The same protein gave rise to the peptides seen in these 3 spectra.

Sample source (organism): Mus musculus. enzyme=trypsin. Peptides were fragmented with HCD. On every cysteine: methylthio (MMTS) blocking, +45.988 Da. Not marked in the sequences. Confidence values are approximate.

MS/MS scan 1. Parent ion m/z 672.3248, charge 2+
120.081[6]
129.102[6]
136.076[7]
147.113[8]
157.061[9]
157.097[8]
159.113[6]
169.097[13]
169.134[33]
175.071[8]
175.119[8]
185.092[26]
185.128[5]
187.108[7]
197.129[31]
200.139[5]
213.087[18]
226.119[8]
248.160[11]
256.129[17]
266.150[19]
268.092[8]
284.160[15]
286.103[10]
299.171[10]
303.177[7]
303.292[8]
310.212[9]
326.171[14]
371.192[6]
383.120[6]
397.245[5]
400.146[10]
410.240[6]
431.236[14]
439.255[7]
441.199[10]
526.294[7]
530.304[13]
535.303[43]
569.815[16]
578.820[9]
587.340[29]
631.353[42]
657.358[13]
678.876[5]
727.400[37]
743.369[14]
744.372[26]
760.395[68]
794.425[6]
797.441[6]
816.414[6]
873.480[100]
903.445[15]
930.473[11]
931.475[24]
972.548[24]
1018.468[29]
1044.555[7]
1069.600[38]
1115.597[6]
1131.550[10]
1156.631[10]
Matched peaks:
- 129.102: y1-H2O
- 147.113: y1
- 185.092: a2
- 213.087: b2
- 248.160: y2
- 326.171: b3
- 441.199: b4
- 587.340: y5
- 816.414: y7
- 903.445: y8
- 1018.468: y9
- 1131.550: y10
ID: DPLDSNDPEITK
ID confidence: 90%
Apparently also in the isolation window: VSSPVLETVQQR (2+), giving y1 175.119, b2 187.108, y2 303.177, b4 371.192, y3 431.236, y4 530.304, y5 631.353, y6 760.395, y7 873.480, y8 972.548, y9 1069.600, y10 1156.631

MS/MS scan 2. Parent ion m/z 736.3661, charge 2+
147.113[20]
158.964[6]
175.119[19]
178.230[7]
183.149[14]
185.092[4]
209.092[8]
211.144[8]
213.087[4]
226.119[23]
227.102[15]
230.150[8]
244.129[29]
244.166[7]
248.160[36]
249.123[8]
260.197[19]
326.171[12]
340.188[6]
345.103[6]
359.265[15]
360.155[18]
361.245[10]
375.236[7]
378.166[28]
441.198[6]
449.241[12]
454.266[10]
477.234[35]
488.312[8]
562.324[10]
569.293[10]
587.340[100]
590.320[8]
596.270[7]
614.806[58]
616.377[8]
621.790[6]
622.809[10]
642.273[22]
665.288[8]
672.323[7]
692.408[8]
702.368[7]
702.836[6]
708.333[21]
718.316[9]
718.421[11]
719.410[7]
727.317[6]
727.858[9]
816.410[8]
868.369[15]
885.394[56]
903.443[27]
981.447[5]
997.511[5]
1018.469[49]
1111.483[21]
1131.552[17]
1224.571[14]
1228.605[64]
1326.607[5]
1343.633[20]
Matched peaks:
- 147.113: y1
- 183.149: int PL-CO
- 185.092: int DP-CO
- 211.144: int PL
- 213.087: int DP
- 226.119: b2-H2O
- 227.102: b2-NH3
- 230.150: y2-H2O
- 244.129: b2
- 248.160: y2
- 326.171: int DPL
- 340.188: int PEI
- 361.245: y3
- 441.198: int DPLD
- 454.266: b4
- 569.293: b5
- 587.340: y5
- 614.806: y11²⁺
- 642.273: int PLDSND
- 672.323: y12²⁺
- 702.368: y6
- 727.858: prec-NH3²⁺
- 816.410: y7
- 868.369: b8-NH3
- 885.394: b8
- 903.443: y8
- 1018.469: y9
- 1111.483: b10
- 1131.552: y10
- 1224.571: b11
- 1228.605: y11
- 1326.607: y12-NH3
- 1343.633: y12
ID: KDPLDSNDPEITK
ID confidence: 99%

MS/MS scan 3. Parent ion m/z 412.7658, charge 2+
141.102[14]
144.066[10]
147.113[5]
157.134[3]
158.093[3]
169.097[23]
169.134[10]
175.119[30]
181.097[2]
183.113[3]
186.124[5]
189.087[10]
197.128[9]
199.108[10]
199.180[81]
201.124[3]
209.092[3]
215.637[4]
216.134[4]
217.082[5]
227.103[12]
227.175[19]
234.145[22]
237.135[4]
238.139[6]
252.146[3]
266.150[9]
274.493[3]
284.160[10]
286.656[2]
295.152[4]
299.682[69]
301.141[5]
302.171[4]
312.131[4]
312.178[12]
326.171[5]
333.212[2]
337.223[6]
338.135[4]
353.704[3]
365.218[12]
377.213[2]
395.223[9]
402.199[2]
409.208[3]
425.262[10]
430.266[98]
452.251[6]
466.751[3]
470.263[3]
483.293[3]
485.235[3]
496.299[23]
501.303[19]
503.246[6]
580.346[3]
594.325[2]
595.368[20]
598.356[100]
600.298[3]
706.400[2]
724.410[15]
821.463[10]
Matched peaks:
- 141.102: int PA-CO
- 147.113: y1
- 169.097: int PA
- 169.134: int PV-CO
- 197.128: int PV
- 199.180: a2
- 215.637: y4²⁺
- 216.134: y2-H2O
- 227.175: b2
- 234.145: y2
- 266.150: int PAP
- 284.160: int PVS
- 299.682: y6²⁺
- 333.212: y3
- 365.218: int PAPV
- 430.266: y4
- 452.251: int PAPVS
- 483.293: y5-H2O
- 501.303: y5
- 580.346: y6-H2O
- 598.356: y6
ID: LLPAPVSK
ID confidence: 99%

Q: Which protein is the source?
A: Origin recognition complex subunit 2 (Orc2, Q60862).

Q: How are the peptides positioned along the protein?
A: KDPLDSNDPEITK (120-132), DPLDSNDPEITK (121-132), LLPAPVSK (216-223).

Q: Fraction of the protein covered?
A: 4% coverage, from 21 of 576 residues.